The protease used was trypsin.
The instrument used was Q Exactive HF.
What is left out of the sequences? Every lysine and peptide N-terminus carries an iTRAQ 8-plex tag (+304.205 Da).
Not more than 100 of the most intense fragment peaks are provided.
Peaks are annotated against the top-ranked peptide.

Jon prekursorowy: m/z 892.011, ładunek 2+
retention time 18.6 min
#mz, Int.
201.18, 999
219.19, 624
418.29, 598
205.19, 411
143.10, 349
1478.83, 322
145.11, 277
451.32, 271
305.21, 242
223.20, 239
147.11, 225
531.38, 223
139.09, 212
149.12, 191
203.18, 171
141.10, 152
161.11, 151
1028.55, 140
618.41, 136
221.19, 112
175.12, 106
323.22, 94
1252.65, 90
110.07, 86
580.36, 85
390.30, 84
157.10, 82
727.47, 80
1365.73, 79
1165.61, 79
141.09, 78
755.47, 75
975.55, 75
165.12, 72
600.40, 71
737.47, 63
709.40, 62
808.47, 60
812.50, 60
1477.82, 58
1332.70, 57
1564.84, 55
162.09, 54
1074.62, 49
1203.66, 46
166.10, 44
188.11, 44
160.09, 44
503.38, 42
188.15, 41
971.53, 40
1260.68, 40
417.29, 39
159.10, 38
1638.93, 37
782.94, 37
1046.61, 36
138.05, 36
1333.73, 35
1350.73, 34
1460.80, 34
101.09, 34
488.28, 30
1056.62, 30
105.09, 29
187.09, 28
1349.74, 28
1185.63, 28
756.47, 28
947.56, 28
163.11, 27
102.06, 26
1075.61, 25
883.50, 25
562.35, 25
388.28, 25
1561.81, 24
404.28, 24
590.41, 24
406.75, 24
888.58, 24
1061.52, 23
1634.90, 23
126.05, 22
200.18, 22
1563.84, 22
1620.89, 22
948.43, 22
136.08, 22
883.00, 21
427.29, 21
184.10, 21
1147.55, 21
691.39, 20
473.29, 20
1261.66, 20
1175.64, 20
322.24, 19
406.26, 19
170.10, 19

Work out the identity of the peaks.
y1 451.32, y2 580.36, y3 709.40, y4 808.47, y5 971.53, y6 1028.55, y7 1165.61, y8 1252.65, y9 1365.73, b1 418.29, b2 531.38, b3 618.41, b4 755.47, b5 812.50, b5++ 406.75, b6 975.55, b6++ 488.28, b7 1074.62, b8 1203.66, b9 1332.70, y2-H2O 562.35, y3-H2O 691.39, b3-H2O 600.40, b7-H2O 1056.62, a1 390.30, a2 503.38, a3 590.41, a4 727.47, a6 947.56, p-H2O++ 883.00, p-NH3++ 883.50, imm(E) 102.06, imm(H) 110.07, imm(Y) 136.08, whole tag 305.21

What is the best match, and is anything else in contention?
LLSHGYVEEK (prob. 0.99)

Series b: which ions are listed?
b1, b2, b3, b4, b5, b6, b7, b8 and b9.

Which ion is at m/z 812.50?
The ion b5 accounts for m/z 812.50: the first 5 residues (LLSHG), charge 1+.